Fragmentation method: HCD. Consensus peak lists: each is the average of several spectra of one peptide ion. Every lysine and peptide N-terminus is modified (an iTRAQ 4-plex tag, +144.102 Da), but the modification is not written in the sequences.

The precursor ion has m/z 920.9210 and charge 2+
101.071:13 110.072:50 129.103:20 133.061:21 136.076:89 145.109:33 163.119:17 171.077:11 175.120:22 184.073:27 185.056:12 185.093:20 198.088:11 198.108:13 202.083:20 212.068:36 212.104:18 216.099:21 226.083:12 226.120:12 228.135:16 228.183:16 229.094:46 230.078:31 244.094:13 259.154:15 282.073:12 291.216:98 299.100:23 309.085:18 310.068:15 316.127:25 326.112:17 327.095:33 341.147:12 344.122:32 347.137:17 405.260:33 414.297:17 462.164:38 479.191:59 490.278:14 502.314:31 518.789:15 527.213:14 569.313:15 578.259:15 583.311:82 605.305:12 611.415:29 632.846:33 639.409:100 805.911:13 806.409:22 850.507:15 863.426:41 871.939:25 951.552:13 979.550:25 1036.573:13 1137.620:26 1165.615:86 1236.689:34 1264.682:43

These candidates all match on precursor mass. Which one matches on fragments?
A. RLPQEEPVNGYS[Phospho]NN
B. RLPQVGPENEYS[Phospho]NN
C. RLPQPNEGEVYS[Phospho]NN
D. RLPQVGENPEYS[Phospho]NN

Answer: C
Matched b and y ions per candidate: 5 for A, 5 for B, 12 for C and 5 for D.

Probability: 0.99
Fragment annotation: [(133.061, "y1"), (414.297, "b2"), (639.409, "b4"), (850.507, "b6"), (979.550, "b7"), (490.278, "b7^2+"), (1036.573, "b8"), (518.789, "b8^2+"), (1165.615, "b9"), (583.311, "b9^2+"), (1264.682, "b10"), (632.846, "b10^2+"), (229.094, "y2-18"), (230.078, "y2-17"), (316.127, "y3-98"), (479.191, "y4-98"), (578.259, "y5-98"), (805.911, "b13-98^2+"), (611.415, "a4"), (951.552, "a7"), (1137.620, "a9"), (1236.689, "a10"), (871.939, "prec-98^2+"), (212.104, "int PN"), (216.099, "int NE-28"), (226.083, "int NE-18"), (226.120, "int PQ"), (244.094, "int NE"), (341.147, "int PNE"), (527.213, "int PNEGE"), (101.071, "imm(Q)"), (136.076, "imm(Y)"), (145.109, "whole tag"), (806.409, "b13-98^2+ isotope")]